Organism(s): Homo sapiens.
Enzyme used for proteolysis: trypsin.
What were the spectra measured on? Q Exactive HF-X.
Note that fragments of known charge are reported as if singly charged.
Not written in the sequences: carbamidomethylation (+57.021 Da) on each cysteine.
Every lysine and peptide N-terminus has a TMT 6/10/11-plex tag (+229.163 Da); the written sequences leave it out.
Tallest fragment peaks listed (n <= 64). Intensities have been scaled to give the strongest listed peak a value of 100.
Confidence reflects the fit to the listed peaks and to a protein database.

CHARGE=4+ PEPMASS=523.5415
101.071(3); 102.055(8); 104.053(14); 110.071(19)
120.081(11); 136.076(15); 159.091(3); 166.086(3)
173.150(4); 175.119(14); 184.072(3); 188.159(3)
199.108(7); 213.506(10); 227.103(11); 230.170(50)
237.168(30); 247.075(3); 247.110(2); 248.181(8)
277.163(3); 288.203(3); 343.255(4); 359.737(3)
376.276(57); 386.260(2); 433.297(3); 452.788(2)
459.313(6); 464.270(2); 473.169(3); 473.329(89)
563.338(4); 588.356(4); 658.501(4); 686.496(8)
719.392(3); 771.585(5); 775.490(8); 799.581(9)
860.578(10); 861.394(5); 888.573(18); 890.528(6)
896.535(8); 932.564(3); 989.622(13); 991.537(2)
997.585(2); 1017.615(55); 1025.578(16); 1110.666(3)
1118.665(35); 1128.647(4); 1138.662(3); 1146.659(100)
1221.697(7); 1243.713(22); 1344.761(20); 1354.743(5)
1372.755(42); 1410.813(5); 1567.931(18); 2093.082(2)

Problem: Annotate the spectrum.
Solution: y1+ +K (376.276), y2+ +P (473.329), y2++ (237.168), y3+ +D (588.356), y4+ +M (719.392), b2++ +MK (359.737), b3+ +G (775.490), b4+ +L (888.573), b5+ +E (1017.615), b6+ +E (1146.659), b7+ +P (1243.713), b8+ +E (1372.755), b6-H2O+ (1128.647), b8-H2O+ (1354.743), a4+ (860.578), a5+ (989.622), a6+ (1118.665), a8+ (1344.761), int(EP-CO) (199.108), int(EP) (227.103), int(MD) (247.075), int(PEMD) (473.169), Imm-E (102.055), Imm-M (104.053), intact tag (230.170)

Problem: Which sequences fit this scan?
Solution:
- MKGLEEPEMDPK [very strong]

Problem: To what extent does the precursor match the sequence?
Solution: Calculated m/z 523.5413 implies an error of +0.4 ppm.

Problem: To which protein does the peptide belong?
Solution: Heterogeneous nuclear ribonucleoprotein U-like protein 2 (HNRNPUL2, Q1KMD3), residues 495 to 506.

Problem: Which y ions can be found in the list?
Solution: y1, y2, y3 and y4.

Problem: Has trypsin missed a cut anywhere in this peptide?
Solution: Count: 1. Location: after K2.